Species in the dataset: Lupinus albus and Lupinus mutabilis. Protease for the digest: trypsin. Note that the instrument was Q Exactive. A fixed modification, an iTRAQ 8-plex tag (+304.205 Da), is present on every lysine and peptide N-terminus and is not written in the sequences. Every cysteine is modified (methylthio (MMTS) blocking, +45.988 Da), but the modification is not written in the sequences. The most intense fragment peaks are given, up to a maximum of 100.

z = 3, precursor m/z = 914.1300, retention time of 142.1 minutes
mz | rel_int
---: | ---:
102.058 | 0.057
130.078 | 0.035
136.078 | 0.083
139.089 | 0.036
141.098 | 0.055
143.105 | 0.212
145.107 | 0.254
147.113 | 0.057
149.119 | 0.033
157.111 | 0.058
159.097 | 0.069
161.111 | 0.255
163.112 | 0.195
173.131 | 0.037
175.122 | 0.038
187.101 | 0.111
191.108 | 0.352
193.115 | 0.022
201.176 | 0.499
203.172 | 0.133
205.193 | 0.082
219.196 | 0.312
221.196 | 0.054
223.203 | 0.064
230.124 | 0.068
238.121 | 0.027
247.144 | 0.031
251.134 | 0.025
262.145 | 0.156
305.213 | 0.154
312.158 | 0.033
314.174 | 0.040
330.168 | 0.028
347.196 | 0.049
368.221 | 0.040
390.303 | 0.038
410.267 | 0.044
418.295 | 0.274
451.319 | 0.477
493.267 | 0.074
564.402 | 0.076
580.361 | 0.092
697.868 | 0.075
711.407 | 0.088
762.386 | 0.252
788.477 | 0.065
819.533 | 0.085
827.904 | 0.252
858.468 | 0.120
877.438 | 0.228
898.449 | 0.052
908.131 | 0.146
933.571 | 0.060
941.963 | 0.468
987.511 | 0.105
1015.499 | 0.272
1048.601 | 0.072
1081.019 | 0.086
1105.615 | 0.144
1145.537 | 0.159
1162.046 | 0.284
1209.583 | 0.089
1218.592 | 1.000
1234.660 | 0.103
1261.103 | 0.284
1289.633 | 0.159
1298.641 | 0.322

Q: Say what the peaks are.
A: 451.319 = y(1), 580.361 = y(2), 711.407 = y(3), 858.468 = y(4), 987.511 = y(5), 1162.046 = y(16)(2+), 418.295 = b(1), 697.868 = b(9)(2+), 762.386 = b(10)(2+), 827.904 = b(11)(2+), 877.438 = b(12)(2+), 941.963 = b(13)(2+), 1015.499 = b(14)(2+), 1081.019 = b(15)(2+), 1145.537 = b(16)(2+), 347.196 = y(3)-H2O(2+), 390.303 = a(1), 908.131 = parent-H2O(3+), 136.078 = immonium Y, 305.213 = whole tag

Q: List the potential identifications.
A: LAEQAERYEEMVEFMEK 99%

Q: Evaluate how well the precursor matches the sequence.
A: The mass error is -1.0 ppm, as the calculated m/z is 914.1309.

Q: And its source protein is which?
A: Putative 14-3-3 protein (Lalb_Chr08g0242141, A0A6A4Q5N0, Lupinus albus), residues 17 to 33; the same sequence is also encoded elsewhere (other genes: 7).